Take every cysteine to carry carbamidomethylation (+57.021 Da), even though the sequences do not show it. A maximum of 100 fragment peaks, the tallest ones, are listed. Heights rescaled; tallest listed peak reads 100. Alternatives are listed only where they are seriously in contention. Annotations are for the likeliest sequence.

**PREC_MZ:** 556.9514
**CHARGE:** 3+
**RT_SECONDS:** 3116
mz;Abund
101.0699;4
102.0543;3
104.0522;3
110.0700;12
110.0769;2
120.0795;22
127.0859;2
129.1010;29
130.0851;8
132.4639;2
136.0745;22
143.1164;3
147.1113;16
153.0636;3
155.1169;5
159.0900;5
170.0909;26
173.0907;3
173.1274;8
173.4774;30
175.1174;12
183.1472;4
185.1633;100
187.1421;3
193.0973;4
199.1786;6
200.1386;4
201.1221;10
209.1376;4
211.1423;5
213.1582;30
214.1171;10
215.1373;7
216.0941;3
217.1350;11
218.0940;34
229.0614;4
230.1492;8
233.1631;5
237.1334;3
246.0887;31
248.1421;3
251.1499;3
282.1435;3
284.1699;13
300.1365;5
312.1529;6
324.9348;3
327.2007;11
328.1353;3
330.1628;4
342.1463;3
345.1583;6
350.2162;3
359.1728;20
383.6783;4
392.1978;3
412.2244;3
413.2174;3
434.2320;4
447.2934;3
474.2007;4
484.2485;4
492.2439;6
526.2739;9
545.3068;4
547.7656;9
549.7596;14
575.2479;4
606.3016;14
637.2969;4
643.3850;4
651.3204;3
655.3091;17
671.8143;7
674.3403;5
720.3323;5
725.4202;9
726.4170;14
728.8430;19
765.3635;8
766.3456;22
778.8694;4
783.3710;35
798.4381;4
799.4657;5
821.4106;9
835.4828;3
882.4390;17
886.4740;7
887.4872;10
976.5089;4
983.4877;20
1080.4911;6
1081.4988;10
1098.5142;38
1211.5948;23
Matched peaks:
ion	m/z
y1 +K	147.1113
y2 +H	284.1699
y3 +Q	412.2244
y4 +N	526.2739
y5 +E	655.3091
y6 +Q	783.3710
y7 +V	882.4390
y8 +T	983.4877
y8^2	492.2439
y9 +D	1098.5142
y9^2	549.7596
y10 +L	1211.5948
y10^2	606.3016
y11^2 +M	671.8143
y12^2 +N	728.8430
b2 +LV	213.1582
b3 +N	327.2007
b8	886.4740
y1-H2O	129.1010
y1-NH3	130.0851
y5-H2O	637.2969
y6-H2O	765.3635
y6-NH3	766.3456
y6-NH3^2	383.6783
y9-H2O	1080.4911
y9-NH3	1081.4988
y12-NH3^2	720.3323
a2	185.1633
internal TV-CO	173.1274
internal TV	201.1221
internal VN	214.1171
internal NM-CO	218.0940
internal NM	246.0887
internal LDT-H2O	312.1529
internal LDT	330.1628
internal VNM	345.1583
internal NML	359.1728
internal NMLD	474.2007
immonium Q	101.0699
immonium E	102.0543
immonium M	104.0522
immonium H	110.0700
Peptide call: LVNMLDTVQENQHK - 99%
Monoisotopic mass: 1667.8301 Da; Mass error: +1.4 ppm; Explained intensity: 65%; Backbone bonds with an ion: 12 of 13; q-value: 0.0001; Protein match: Serum deprivation-response-like protein (ROHU_015593, A0A498NNQ1); Species: Labeo rohita; Measured neutral mass: 1667.832 Da; Residues the ladder does not order: L1-V2

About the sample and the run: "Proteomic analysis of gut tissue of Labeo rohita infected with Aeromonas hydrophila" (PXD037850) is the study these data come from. The biological source of the sample is Labeo rohita. The sample: material: intestine tissue; treatment: vehicle (PBS injection); time: 48 hours post infection. Digestion enzyme: trypsin. Instrument = Orbitrap Fusion; fragmentation = HCD.